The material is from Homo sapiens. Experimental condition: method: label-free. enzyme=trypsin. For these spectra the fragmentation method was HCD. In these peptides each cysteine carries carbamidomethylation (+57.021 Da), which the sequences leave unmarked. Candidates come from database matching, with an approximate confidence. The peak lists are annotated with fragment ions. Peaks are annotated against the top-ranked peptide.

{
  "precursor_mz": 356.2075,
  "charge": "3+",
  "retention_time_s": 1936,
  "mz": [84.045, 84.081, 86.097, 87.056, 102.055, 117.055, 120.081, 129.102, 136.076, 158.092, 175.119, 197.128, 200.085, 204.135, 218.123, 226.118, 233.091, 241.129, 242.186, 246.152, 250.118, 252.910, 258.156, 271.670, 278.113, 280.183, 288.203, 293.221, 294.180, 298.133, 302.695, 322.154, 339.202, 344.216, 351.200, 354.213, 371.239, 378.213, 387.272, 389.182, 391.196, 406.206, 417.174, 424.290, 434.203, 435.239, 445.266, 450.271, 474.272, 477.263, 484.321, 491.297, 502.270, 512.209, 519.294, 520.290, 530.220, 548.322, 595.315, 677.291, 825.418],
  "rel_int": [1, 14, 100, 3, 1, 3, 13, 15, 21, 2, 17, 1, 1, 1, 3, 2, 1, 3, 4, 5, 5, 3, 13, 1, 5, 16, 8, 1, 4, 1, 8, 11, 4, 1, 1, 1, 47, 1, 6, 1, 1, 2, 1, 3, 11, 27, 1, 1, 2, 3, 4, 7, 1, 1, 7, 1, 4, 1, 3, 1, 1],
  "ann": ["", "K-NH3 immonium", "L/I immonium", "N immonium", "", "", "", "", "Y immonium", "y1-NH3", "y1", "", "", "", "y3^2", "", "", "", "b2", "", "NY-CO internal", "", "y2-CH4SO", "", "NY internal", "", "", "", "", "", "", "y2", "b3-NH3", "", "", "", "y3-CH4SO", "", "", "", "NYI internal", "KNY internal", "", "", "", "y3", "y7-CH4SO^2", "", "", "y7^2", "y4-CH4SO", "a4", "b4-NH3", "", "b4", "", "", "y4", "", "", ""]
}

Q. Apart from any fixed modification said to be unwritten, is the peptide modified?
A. Yes. The peptide carries the following: oxidation on M7.

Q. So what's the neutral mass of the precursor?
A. Mass (neutral) 1065.601 Da, computed as (m/z − 1.00728) × 3.

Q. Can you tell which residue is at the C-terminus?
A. Arginine, i.e. R.

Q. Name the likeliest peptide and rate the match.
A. IKNYILM[Oxidation]R (99%)

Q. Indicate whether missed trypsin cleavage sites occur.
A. Yes; the enzyme missed 1, after K2.

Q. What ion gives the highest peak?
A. m/z 86.097 = L/I immonium; the immonium ion of leucine or isoleucine.

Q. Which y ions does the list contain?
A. y1, y2, y3, y4 and y7.

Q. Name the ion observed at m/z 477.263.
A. The peak at m/z 477.263 comes from y7^2, that is, the last 7 residues (KNYILMR), charge 2+.